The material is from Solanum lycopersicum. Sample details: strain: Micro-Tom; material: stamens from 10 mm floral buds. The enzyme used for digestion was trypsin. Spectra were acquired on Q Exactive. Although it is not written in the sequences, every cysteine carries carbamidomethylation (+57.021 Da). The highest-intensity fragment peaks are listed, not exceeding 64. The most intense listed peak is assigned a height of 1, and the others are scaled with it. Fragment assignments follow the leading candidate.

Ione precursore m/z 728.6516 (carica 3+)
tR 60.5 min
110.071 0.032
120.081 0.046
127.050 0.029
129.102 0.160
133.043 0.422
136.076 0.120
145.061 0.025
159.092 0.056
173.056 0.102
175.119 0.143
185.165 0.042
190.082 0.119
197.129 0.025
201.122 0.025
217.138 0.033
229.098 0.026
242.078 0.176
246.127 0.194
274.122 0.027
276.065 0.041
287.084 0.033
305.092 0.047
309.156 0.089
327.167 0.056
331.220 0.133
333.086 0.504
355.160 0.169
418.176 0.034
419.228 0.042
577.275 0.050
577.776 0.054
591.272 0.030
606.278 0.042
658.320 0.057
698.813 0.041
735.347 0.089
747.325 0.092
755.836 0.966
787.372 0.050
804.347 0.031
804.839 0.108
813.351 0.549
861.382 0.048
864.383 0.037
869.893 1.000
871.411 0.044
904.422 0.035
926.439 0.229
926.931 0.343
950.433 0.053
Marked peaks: imm. C(cam) at 133.04, imm. Y at 136.08, a2 at 145.06, imm. W at 159.09, b2 at 173.06, y1 at 175.12, int CI-28 at 246.13, int CI at 274.12, int DC at 276.07, a3 at 305.09, y2 at 331.22, b3 at 333.09, y8^2 at 577.28, y8^2+i at 577.78, y5-17 at 658.32, y10^2 at 698.81, y12-17^2 at 747.33, y12^2 at 755.84, y6-17 at 787.37, y13-18^2 at 804.35, y13-17^2 at 804.84, y13^2 at 813.35, y14-17^2 at 861.38, y14^2 at 869.89, y15^2 at 926.44, y7-17 at 950.43
Sequence: GDCIIDGGNEWYENTERR
Estimated confidence: 0.99
Calculated mass: 2182.9338 Da
Intensity explained: 75%
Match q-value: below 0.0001
Neutral mass: 2182.933 Da